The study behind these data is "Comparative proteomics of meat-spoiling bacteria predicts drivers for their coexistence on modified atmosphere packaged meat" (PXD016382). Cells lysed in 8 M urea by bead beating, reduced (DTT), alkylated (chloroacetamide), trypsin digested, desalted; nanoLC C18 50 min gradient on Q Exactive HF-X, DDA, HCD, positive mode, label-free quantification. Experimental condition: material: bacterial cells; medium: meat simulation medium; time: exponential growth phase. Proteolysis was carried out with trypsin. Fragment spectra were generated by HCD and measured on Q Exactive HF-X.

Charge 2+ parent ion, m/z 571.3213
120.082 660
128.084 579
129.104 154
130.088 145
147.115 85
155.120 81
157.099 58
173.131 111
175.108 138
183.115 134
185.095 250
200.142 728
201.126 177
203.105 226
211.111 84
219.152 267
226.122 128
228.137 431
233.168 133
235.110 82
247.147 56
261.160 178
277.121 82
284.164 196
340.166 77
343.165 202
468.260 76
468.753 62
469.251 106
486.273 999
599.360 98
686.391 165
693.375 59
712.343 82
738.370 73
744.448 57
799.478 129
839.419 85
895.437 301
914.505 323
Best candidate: NLDLSIPQNK 0.99
Elemental formula: C49H84N14O17 | Explained intensity: 56% | Cleavages seen: 7 of 9 | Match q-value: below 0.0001 | From protein: GTP cyclohydrolase 1 type 2 homolog (KII88_06235, A0AB35G0B5) | Organism: Leuconostoc gelidum | Neutral mass: 1140.628 Da | Order not shown by the fragments: N1-L2, P7-Q8
Peak assignments:
m/z 147.115: y1
m/z 261.160: y2
m/z 486.273: y4
m/z 599.360: y5
m/z 686.391: y6
m/z 799.478: y7
m/z 914.505: y8
m/z 228.137: b2
m/z 343.165: b3
m/z 129.104: y1-H2O
m/z 130.088: y1-NH3
m/z 468.260: y4-H2O
m/z 469.251: y4-NH3
m/z 211.111: b2-NH3
m/z 200.142: a2
m/z 173.131: int(LS-CO)
m/z 183.115: int(LS-H2O)
m/z 201.126: int(LS)
m/z 226.122: int(PQ)
m/z 340.166: int(PQN)